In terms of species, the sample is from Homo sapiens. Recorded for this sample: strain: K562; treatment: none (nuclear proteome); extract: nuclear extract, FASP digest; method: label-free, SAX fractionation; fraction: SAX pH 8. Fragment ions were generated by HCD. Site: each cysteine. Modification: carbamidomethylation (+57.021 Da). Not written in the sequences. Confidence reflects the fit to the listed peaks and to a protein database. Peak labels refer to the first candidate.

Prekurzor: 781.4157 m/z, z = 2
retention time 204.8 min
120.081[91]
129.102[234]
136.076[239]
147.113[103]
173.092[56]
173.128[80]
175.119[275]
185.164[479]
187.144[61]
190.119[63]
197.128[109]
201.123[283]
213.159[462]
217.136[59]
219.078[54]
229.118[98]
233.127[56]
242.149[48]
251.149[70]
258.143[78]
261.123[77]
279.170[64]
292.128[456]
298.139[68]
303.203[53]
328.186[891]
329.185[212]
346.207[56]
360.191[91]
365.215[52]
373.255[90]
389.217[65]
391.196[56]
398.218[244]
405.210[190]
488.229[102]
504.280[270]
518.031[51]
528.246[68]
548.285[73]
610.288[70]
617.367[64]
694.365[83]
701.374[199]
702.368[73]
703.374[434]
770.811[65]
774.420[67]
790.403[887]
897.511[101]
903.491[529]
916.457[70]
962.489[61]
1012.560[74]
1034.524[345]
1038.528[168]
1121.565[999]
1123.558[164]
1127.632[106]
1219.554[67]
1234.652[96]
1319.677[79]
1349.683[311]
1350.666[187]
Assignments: 175.12 = y1 +R | 373.26 = y3 +VV | 703.37 = y6 +SQD | 790.40 = y7 +S | 903.49 = y8 +L | 1034.52 = y9 +M | 1121.57 = y10 +S | 1234.65 = y11 +I | 1349.68 = y12 +D | 213.16 = b2 +VL | 328.19 = b3 +D | 185.16 = a2 | 173.13 = internal IS-CO | 201.12 = internal IS | 219.08 = internal SM | 229.12 = internal LD
What it could be: {"VLDISMLSSQDVVR": "near certain, 99%"}
Modified residues: none | Calculated mass: 1560.8181 Da | Intensity explained: 55% | Bond coverage: 9 of 13 | Protein match: Mediator of RNA polymerase II transcription subunit 13-like (MED13L, Q71F56)